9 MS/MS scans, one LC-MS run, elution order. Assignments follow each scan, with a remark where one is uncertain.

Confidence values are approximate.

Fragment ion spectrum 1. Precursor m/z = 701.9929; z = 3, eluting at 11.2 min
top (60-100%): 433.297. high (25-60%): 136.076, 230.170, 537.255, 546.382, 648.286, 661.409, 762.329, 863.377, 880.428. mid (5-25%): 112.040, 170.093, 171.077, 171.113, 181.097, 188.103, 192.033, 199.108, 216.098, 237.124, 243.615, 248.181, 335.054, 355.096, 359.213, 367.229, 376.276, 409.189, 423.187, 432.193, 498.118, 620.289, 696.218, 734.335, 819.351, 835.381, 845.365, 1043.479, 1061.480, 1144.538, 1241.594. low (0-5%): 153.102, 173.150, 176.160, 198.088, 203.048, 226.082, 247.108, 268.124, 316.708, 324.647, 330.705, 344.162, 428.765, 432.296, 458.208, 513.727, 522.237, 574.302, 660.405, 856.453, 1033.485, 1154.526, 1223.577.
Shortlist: {"[+42.0106]-S[+79.9663]EQEVTFPTM[+15.9949]RFHK[+229.1629]": 0.45, "[+42.0106]-SEQEVTFPT[+79.9663]M[+15.9949]RFHK[+229.1629]": 0.25, "[+42.0106]-SEQEVT[+79.9663]FPTM[+15.9949]RFHK[+229.1629]": 0.10}
Localization is not certain.
Labelled peaks, assuming the first: 230.170 (whole tag), 376.276 (y1), 1043.479 (b9-98), 845.365 (b7-98), 330.705 (y3^2), 660.405 (y3)

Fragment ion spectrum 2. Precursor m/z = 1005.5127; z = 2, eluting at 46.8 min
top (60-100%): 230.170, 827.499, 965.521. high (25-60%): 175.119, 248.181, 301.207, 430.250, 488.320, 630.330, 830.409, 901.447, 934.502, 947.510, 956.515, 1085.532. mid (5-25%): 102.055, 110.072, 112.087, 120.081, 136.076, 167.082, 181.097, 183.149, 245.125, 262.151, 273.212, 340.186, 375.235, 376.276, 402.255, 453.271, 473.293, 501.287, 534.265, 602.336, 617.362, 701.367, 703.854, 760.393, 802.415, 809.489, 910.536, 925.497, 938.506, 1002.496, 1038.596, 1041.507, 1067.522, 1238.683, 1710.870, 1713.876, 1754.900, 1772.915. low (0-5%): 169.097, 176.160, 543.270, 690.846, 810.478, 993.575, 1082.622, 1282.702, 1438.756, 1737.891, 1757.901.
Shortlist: {"[+229.1629]-AEAEAEATT[+79.9663]PIELISR": 0.99}
Theoretical neutral mass: 2008.9921 Da
Labelled peaks: 827.499 (y7), 230.170 (whole tag), 956.515 (prec-98^2), 430.250 (b2), 830.409 (b6), 630.330 (b4), 175.119 (y1), 1085.532 (b9-98), 901.447 (b7), 301.207 (b1), 488.320 (y4), 701.367 (b5), 501.287 (b3), 273.212 (a1), 340.186 (int(PIE)), 402.255 (a2), 453.271 (int(PIEL)), 602.336 (a4), 262.151 (y2), 1002.496 (b8), 617.362 (y5), 112.087 (imm(R-17)), 245.125 (y2-17), 910.536 (y8-98), 375.235 (y3), 802.415 (a6), 102.055 (imm(E)), 809.489 (y7-18), 473.293 (a3), 1082.622 (y10-98), 1282.702 (y12-98), 810.478 (y7-17), 690.846 (y12^2)

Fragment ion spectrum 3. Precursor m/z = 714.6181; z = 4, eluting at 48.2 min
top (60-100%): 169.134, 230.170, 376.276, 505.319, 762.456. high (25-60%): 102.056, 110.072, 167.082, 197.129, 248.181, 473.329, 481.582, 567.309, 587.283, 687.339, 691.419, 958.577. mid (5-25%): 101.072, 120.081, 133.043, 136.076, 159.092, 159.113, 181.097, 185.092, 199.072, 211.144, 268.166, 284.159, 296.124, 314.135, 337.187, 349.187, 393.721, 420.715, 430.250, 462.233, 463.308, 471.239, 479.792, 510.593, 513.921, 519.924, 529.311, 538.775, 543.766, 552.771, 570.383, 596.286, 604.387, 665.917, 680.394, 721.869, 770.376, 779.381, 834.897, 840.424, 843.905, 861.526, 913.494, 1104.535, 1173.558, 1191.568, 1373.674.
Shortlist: {"[+229.1629]-AEHIC[+57.0215]TYSLS[+79.9663]PSELPVASVEK[+229.1629]": 0.98}
Theoretical neutral mass: 2854.4230 Da
Labelled peaks: 505.319 (y2), 169.134 (int(PV-28)), 376.276 (y1), 762.456 (y5), 230.170 (whole tag), 197.129 (int(PV)), 691.419 (y4), 687.339 (b10-98^2), 110.072 (imm(H)), 567.309 (b3), 958.577 (y7), 102.056 (imm(E)), 587.283 (b8-18^2), 167.082 (int(PS-18)), 604.387 (y3), 268.166 (int(PVA)), 680.394 (b4), 471.239 (b6^2), 596.286 (b8^2), 462.233 (b6-18^2), 136.076 (imm(Y)), 420.715 (b5^2), 1104.535 (b7), 843.905 (b13-98^2), 552.771 (b7^2), 1191.568 (b8), 1373.674 (b10-98), 543.766 (b7-18^2), 430.250 (b2), 861.526 (y6), 185.092 (int(PS)), 296.124 (int(PSE-18)), 284.159 (b3^2), 479.792 (y7^2), 211.144 (int(LP)), 314.135 (int(PSE)), 1173.558 (b8-18), 840.424 (b5), 779.381 (b12-98^2), 133.043 (imm(C(cam)))

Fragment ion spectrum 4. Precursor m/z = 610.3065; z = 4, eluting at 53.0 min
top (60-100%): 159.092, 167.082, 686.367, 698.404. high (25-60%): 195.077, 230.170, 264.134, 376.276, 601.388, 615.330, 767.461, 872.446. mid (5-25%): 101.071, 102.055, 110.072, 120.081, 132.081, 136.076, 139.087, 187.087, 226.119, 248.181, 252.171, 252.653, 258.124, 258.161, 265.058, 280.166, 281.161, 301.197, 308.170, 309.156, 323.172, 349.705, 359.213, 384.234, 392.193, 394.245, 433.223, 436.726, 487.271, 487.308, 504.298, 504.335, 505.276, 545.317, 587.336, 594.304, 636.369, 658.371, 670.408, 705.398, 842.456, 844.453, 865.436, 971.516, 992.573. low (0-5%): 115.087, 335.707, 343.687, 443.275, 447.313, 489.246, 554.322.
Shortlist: {"[+229.1629]-EQQAWVIS[+79.9663]PPQPS[+79.9663]PQK[+229.1629]": 0.99}
Theoretical neutral mass: 2437.1850 Da
Labelled peaks: 159.092 (imm(W)), 686.367 (b4), 615.330 (b3), 767.461 (y5-98), 376.276 (y1), 601.388 (y3), 872.446 (b5), 230.170 (whole tag), 545.317 (y8-98^2), 487.271 (b2), 504.335 (y2), 301.197 (y3^2), 101.071 (imm(Q)), 658.371 (a4), 384.234 (y5-98^2), 971.516 (b6), 992.573 (y7-98), 323.172 (int(PPQ)), 226.119 (int(PQ)), 587.336 (a3), 359.213 (b1), 433.223 (y5^2), 265.058 (int(S[+79.9663]P)), 594.304 (y8^2), 844.453 (a5), 102.055 (imm(E)), 670.408 (y4-98), 487.308 (y2-17), 258.124 (int(AW)), 865.436 (y5), 335.707 (y4-98^2)

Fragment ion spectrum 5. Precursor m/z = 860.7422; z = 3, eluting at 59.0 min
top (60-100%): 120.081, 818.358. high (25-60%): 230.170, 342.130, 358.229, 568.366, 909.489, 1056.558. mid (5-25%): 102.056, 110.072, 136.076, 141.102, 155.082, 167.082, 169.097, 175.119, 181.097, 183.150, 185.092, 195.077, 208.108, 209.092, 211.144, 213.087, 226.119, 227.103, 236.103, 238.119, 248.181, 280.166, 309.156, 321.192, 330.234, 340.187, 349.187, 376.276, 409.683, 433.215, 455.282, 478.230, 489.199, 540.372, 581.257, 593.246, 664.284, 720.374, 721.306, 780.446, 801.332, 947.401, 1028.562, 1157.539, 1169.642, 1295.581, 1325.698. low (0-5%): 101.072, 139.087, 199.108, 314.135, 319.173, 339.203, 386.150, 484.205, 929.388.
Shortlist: {"[+229.1629]-QPLPDEFLSS[+79.9663]PLEPGAC[+57.0215]NGSR": 0.80, "[+229.1629]-QPLPDEFLS[+79.9663]SPLEPGAC[+57.0215]NGSR": 0.15}
Localization is not certain.
Labelled peaks, assuming the first: 818.358 (y8), 120.081 (imm(F)), 568.366 (b3), 358.229 (b1), 909.489 (b6), 230.170 (whole tag), 1056.558 (b7), 342.130 (int(PDE)), 183.150 (int(PL-28)), 208.108 (y4-18^2), 409.683 (y8^2), 780.446 (b5), 102.056 (imm(E)), 213.087 (int(PD)), 721.306 (y7), 947.401 (y9), 1169.642 (b8), 211.144 (int(PL)), 155.082 (int(PG)), 175.119 (y1), 226.119 (int(PGA)), 801.332 (y8-17), 540.372 (a3), 185.092 (int(PD-28)), 340.187 (int(PLE)), 1028.562 (a7), 593.246 (y5), 330.234 (a1), 1157.539 (y11), 455.282 (b2), 227.103 (int(EP)), 489.199 (int(PDEF)), 209.092 (int(EP-18)), 433.215 (y4), 664.284 (y6), 1325.698 (b10-98), 319.173 (y3), 199.108 (int(EP-28)), 929.388 (y9-18), 386.150 (int(PGAC[+57.0215])), 101.072 (imm(Q))

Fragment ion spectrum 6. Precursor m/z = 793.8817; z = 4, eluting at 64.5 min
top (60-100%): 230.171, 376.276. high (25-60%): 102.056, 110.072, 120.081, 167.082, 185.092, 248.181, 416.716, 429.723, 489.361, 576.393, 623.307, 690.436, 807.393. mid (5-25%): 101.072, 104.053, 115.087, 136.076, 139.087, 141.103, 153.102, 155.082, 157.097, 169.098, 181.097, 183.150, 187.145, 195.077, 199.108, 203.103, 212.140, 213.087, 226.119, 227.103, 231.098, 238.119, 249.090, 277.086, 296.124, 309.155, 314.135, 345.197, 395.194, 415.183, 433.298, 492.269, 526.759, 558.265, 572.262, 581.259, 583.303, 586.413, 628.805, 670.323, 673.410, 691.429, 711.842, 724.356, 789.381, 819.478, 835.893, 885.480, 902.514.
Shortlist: {"[+229.1629]-DFMTT[+79.9663]PPC[+57.0215]ITTETISTTM[+15.9949]ENSLK[+229.1629]": 0.85}
Theoretical neutral mass: 3171.4833 Da
Labelled peaks: 376.276 (y1), 230.171 (whole tag), 807.393 (b5-98), 489.361 (y2), 576.393 (y3), 120.081 (imm(F)), 102.056 (imm(E)), 623.307 (b3), 690.436 (y4), 819.478 (y5), 492.269 (b2), 789.381 (prec-18^4), 670.323 (int(PPC[+57.0215]ITT)), 345.197 (b1), 673.410 (y4-17), 902.514 (y6-64), 104.053 (imm(M)), 724.356 (b4)

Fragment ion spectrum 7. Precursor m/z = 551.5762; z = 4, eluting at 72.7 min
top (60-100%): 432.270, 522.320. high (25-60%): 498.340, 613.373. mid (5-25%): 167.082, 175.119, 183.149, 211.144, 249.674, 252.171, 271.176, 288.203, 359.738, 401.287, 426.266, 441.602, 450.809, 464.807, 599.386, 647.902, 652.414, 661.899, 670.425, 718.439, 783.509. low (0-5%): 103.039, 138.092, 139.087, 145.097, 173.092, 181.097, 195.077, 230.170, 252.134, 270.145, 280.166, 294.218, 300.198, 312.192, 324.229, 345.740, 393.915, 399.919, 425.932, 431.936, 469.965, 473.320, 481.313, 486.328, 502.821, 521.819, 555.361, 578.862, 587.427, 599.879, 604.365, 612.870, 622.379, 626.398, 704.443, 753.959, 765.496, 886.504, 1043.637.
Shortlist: {"[+229.1629]-K[+229.1629]MPLDLS[+79.9663]PLATPIIR": 0.99}
Theoretical neutral mass: 2202.2617 Da
Labelled peaks: 432.270 (y8-17^2), 522.320 (b5^2), 498.340 (y4), 613.373 (b7-98^2), 670.425 (y6), 599.386 (y5), 464.807 (b4^2), 175.119 (y1), 183.149 (int(PL-28)), 661.899 (b8-98^2), 359.738 (b2^2), 249.674 (y4^2), 211.144 (int(PL)), 652.414 (y6-18), 401.287 (y3), 288.203 (y2), 718.439 (b9-98^2), 271.176 (y2-17), 783.509 (y7), 481.313 (y4-17), 578.862 (b6^2), 230.170 (whole tag), 294.218 (b1^2), 765.496 (y7-18), 252.134 (int(ATP-18)), 173.092 (int(AT)), 587.427 (b1), 270.145 (int(ATP)), 324.229 (int(PII)), 1043.637 (b5), 753.959 (b10-98^2), 145.097 (int(AT-28)), 300.198 (y5^2), 312.192 (int(TPI))

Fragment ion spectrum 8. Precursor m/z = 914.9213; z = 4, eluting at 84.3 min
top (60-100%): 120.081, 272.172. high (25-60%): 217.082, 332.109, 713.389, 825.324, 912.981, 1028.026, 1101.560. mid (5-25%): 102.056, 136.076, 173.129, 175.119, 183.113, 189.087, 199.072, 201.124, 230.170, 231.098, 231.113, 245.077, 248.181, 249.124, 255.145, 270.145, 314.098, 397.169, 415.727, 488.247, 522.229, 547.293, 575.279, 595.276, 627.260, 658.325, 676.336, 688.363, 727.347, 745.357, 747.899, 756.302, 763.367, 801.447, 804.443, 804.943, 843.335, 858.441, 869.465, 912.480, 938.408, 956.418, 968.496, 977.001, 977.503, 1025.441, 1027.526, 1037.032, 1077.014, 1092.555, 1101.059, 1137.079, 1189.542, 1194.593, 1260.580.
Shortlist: {"[+229.1629]-S[+79.9663]TEESLSEDAFTESELS[+79.9663]PIREELLSSEPR": 0.95, "[+229.1629]-ST[+79.9663]EESLSEDAFTESELS[+79.9663]PIREELLSSEPR": 0.05}
Localization is not certain.
Theoretical neutral mass: 3655.6270 Da
Labelled peaks, assuming the first: 272.172 (y2), 120.081 (imm(F)), 1028.026 (y18-98^2 isotope), 332.109 (int(SED)), 713.389 (y12^2), 825.324 (b5-18), 1101.560 (y19-98^2 isotope), 217.082 (int(ES)), 255.145 (y2-17), 102.056 (imm(E)), 977.503 (y17-98^2 isotope), 1027.526 (y18-98^2), 912.480 (y8-18), 756.302 (b4), 804.943 (y14-98^2 isotope), 175.119 (y1), 938.408 (b6-18), 230.170 (whole tag), 199.072 (int(ES-18)), 804.443 (y14-98^2), 575.279 (y5), 843.335 (b5), 745.357 (b5-98), 1101.059 (y19-98^2), 977.001 (y17-98^2), 627.260 (b3), 858.441 (b6-98), 189.087 (int(ES-28)), 314.098 (int(SED-18)), 688.363 (y6), 747.899 (y13-98^2), 1025.441 (b7-18), 245.077 (int(ED)), 231.098 (int(TE)), 1189.542 (b9-98), 231.113 (int(FT-18)), 658.325 (b4-98), 956.418 (b6), 201.124 (int(SL)), 801.447 (y7), 173.129 (int(SL-28)), 488.247 (y4), 183.113 (int(SL-18)), 249.124 (int(FT)), 397.169 (b1), 1260.580 (b10-98)

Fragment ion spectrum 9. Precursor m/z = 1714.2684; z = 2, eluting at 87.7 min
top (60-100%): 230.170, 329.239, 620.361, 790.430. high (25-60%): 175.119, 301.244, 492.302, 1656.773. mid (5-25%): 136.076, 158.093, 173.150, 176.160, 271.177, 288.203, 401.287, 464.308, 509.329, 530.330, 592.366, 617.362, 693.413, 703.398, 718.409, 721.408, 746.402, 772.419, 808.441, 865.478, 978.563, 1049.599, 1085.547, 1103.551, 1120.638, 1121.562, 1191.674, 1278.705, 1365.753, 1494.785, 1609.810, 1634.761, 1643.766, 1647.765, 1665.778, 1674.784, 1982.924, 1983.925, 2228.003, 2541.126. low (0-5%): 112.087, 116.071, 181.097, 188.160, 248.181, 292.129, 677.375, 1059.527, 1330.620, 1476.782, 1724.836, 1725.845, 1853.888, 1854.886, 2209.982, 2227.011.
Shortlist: {"[+229.1629]-VYQTSPT[+79.9663]DEDEEDDESSAAALFTSELLR": 0.85, "[+229.1629]-VYQTS[+79.9663]PTDEDEEDDESSAAALFTSELLR": 0.15}
Localization is not certain.
Theoretical neutral mass: 3426.5079 Da
Labelled peaks, assuming the first: 230.170 (whole tag), 329.239 (b1), 620.361 (b3), 790.430 (b5-18), 301.244 (a1), 492.302 (b2), 175.119 (y1), 1494.785 (y14), 721.408 (b4), 592.366 (a3), 401.287 (y3), 865.478 (y7), 1609.810 (y15), 718.409 (y6), 808.441 (b5), 464.308 (a2), 978.563 (y8), 1049.599 (y9), 617.362 (y5), 1983.925 (y18 isotope), 1120.638 (y10), 703.398 (b4-18), 693.413 (a4), 1191.674 (y11), 1278.705 (y12), 288.203 (y2), 136.076 (imm(Y)), 158.093 (y1-17), 1982.924 (y18), 1103.551 (b8-98), 271.177 (y2-17), 530.330 (y4), 1725.845 (y16 isotope), 1854.886 (y17 isotope), 1724.836 (y16), 1476.782 (y14-18), 2209.982 (y20-17), 112.087 (imm(R-17)), 292.129 (int(YQ)), 1853.888 (y17)

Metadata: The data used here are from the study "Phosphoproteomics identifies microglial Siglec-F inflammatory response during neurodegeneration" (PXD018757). The sample derives from Mus musculus. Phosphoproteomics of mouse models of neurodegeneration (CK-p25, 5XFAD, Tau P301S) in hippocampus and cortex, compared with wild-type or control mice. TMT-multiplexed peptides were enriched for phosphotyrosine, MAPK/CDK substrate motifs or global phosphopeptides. The peptides come from proteins digested with trypsin. Fragmentation technique: HCD.